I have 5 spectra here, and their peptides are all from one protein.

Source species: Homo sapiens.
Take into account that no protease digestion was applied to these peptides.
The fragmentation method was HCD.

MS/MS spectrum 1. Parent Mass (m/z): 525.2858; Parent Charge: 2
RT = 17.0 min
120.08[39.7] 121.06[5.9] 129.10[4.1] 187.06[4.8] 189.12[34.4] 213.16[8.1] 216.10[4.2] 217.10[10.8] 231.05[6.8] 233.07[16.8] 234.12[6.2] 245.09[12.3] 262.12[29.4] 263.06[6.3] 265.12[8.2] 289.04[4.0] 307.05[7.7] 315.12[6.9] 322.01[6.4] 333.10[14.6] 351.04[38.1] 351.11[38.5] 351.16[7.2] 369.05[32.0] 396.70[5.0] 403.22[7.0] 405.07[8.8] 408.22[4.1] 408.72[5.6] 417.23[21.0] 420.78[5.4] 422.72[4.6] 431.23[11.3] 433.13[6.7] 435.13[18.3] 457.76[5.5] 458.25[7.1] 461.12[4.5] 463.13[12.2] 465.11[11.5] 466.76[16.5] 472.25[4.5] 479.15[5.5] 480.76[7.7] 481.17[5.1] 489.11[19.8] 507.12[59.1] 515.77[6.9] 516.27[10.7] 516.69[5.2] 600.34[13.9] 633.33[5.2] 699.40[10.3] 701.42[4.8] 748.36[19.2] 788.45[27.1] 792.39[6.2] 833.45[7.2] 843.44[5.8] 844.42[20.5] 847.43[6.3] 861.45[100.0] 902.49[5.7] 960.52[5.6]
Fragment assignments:
immonium F	120.08
y2	189.12
int IV	213.16
a2	234.12
b2-NH3	245.09
b2	262.12
b8-NH3++	422.72
b8++	431.23
b9-NH3++	472.25
b9++	480.76
b6	633.33
y7	701.42
b7	748.36
y8	788.45
a8	833.45
b8-H2O	843.44
b8-NH3	844.42
b8	861.45
y9	902.49
b9	960.52
Peptide: FNSGKVDIVA, 99%

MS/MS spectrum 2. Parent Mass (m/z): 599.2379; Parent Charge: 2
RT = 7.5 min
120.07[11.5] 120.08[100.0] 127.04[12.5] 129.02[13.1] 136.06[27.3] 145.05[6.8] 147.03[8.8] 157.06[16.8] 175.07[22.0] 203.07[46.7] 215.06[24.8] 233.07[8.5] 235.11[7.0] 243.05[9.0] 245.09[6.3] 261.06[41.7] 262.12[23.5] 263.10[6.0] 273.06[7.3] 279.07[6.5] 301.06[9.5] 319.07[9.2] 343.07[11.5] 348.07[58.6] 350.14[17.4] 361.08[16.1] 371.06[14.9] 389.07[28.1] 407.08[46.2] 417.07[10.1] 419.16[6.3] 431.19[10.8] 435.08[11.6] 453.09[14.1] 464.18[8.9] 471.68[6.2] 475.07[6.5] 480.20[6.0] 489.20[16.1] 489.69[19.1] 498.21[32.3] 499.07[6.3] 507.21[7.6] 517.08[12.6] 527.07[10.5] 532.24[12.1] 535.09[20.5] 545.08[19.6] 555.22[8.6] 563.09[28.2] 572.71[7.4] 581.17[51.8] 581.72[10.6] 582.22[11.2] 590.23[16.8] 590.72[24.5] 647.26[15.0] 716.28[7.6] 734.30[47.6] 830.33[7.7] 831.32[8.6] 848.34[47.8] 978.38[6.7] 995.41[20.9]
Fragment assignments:
y1	120.07
immonium F	120.08
a2	175.07
b2	203.07
int DF-CO	235.11
int FN	262.12
int DF	263.10
b3	350.14
y4	431.19
b4	464.18
y9-H2O++	489.20
y9-NH3++	489.69
y9++	498.21
y5	532.24
prec-H2O++	590.23
prec-NH3++	590.72
y6	647.26
y7-H2O	716.28
y7	734.30
y8-H2O	830.33
y8-NH3	831.32
y8	848.34
y9-NH3	978.38
y9	995.41
Peptide: SDFNSDTHSST, 99%

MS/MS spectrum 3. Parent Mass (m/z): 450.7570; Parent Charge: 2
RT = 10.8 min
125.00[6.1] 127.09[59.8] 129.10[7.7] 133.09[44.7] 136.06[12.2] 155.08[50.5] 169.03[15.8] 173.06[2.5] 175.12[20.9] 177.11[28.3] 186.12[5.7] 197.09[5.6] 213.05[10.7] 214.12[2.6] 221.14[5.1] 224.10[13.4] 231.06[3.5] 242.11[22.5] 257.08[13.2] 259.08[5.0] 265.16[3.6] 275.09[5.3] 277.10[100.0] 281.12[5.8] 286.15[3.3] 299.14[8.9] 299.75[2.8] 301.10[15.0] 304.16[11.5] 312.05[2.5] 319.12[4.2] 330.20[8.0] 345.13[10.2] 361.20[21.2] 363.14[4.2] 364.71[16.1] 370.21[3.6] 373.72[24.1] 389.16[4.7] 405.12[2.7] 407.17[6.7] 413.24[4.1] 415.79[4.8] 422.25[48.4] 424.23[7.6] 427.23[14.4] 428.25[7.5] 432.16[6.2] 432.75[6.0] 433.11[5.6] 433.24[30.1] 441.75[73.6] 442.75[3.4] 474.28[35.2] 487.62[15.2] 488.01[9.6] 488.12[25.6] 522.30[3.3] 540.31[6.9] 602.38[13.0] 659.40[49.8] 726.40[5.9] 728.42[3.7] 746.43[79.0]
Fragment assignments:
a2	127.09
b2	155.08
y1	175.12
int GK	186.12
b5++	214.12
b3-H2O	224.10
b3	242.11
b4-H2O	281.12
b4	299.14
y5++	330.20
y2	361.20
y6-H2O++	364.71
int PSGK	370.21
y6++	373.72
y7-H2O++	413.24
y7++	422.25
b5	427.23
prec-H2O++	441.75
y3	474.28
b6-H2O	522.30
b6	540.31
y4	602.38
y5	659.40
b7	726.40
y6-H2O	728.42
y6	746.43
Peptide: GPSGKLWR, 99%

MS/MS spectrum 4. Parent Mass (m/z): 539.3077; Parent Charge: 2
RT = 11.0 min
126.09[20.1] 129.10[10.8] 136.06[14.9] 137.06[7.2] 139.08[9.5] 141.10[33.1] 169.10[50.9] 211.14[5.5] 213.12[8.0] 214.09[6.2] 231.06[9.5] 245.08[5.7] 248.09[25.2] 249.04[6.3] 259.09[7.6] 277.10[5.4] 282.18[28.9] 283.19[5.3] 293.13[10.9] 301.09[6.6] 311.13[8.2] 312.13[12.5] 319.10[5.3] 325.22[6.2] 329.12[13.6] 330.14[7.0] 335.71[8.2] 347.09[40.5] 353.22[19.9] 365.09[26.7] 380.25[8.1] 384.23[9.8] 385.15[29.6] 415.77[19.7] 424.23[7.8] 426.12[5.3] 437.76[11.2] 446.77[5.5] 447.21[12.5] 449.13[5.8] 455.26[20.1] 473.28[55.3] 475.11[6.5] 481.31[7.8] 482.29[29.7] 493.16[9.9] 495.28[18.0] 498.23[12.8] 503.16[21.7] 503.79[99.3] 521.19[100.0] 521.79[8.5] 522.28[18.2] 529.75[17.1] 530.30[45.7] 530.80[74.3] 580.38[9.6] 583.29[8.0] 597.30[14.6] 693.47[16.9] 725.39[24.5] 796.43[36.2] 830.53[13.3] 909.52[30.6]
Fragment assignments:
a2	141.10
b2	169.10
int PL	211.14
y2-NH3	231.06
y2	248.09
b3	282.18
a4	325.22
b4	353.22
y3	385.15
b8++	415.77
y8++	455.26
b9++	473.28
b5	481.31
y9-NH3++	495.28
y4	498.23
y9++	503.79
prec-H2O++	530.30
prec-NH3++	530.80
b6	580.38
y5	597.30
b7	693.47
y6	725.39
y7	796.43
b8	830.53
y8	909.52
Peptide: APLAKVIHDN, 99%

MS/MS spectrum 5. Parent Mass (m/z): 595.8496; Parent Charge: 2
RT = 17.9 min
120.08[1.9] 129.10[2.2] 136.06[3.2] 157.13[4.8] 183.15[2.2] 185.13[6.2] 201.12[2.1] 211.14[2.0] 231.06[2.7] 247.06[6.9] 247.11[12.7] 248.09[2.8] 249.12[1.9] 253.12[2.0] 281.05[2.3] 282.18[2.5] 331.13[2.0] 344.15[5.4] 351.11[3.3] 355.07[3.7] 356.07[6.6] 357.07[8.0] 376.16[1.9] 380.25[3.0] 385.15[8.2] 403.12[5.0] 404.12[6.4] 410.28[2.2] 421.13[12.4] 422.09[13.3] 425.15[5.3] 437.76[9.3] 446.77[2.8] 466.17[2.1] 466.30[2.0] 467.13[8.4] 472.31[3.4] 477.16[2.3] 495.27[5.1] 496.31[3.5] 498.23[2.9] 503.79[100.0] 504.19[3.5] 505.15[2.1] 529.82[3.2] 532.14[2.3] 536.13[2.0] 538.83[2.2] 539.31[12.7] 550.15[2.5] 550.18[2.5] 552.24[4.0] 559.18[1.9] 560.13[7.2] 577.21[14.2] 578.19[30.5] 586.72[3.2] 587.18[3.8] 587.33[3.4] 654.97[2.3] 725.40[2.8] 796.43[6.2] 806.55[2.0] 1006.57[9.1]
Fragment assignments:
a2	157.13
int PL-CO	183.15
b2	185.13
int PL	211.14
y2-NH3	231.06
y2	248.09
b3	282.18
y3	385.15
int PLAK	410.28
b5	466.30
b9++	472.31
y9-NH3++	495.27
y4	498.23
y9++	503.79
b10++	529.82
y10++	539.31
prec-NH3++	587.33
y6	725.40
y7	796.43
b8	806.55
y9	1006.57
Peptide: LAPLAKVIHDN, 99%

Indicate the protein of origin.
Glyceraldehyde-3-phosphate dehydrogenase (GAPDH, P04406).

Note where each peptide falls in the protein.
FNSGKVDIVA (23-32), LAPLAKVIHDN (157-167), APLAKVIHDN (158-167), GPSGKLWR (190-197), SDFNSDTHSST (284-294).

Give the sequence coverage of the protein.
A total of 40 of 335 residues (12%).